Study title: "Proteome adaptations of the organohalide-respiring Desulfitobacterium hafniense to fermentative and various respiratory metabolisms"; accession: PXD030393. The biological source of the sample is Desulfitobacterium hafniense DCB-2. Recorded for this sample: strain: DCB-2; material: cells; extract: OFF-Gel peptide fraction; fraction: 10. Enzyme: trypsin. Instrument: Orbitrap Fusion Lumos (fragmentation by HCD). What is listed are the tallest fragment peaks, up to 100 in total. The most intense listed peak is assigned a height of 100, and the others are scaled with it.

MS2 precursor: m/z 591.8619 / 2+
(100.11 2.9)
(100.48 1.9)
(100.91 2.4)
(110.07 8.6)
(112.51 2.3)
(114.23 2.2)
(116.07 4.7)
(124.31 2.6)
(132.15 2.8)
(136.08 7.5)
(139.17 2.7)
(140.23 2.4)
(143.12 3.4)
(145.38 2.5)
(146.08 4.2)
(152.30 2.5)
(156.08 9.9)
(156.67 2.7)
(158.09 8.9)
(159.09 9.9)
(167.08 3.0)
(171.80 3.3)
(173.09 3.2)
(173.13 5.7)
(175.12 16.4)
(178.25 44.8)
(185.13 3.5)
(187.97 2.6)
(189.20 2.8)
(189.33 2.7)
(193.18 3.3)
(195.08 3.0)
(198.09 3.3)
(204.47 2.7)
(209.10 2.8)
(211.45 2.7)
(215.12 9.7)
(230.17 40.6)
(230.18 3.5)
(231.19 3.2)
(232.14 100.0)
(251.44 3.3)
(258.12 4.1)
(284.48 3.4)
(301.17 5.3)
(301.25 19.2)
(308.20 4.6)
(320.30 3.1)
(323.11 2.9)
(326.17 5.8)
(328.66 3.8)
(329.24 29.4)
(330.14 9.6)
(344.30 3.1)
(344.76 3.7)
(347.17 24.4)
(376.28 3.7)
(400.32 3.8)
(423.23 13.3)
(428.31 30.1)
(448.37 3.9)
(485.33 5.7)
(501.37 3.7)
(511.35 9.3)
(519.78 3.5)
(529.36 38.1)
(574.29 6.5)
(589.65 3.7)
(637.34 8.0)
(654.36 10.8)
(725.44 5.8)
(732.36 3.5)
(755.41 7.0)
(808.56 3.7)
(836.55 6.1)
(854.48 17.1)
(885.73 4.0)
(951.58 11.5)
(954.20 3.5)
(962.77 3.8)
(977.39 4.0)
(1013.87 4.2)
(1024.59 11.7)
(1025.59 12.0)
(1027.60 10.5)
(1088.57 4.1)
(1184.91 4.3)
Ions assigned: {"y1 +R": 175.12, "y2 +G": 232.14, "y3 +N[+0.9840]": 347.17, "y6 +PPL": 654.36, "y7 +T": 755.41, "y8 +V": 854.48, "b1 +[+229.1629]-V": 329.24, "b2 +V": 428.31, "b3 +T": 529.36, "b6 +PPL": 836.55, "b7 +N[+0.9840]": 951.58, "y1-NH3": 158.09, "y2-NH3": 215.12, "y3-NH3": 330.14, "y6-NH3": 637.34, "b3-H2O": 511.35, "a1": 301.25, "a2": 400.32, "a3": 501.37, "a6": 808.56, "internal-PPL": 308.20, "internal-PLN[+0.9840]": 326.17, "internal-PPLN[+0.9840]": 423.23, "whole tag": 230.17}
Likeliest peptide: [+229.1629]-VVTPPLN[+0.9840]GR [very high]
Modifications: a TMT 6/10/11-plex tag on the N-terminus and deamidation on N7
Monoisotopic mass: 1181.6971 Da
Precursor mass error: +10.3 ppm
Share of listed intensity explained: 59%
Precursor neutral mass: 1181.709 Da
Stretches of unproven order: P4-L6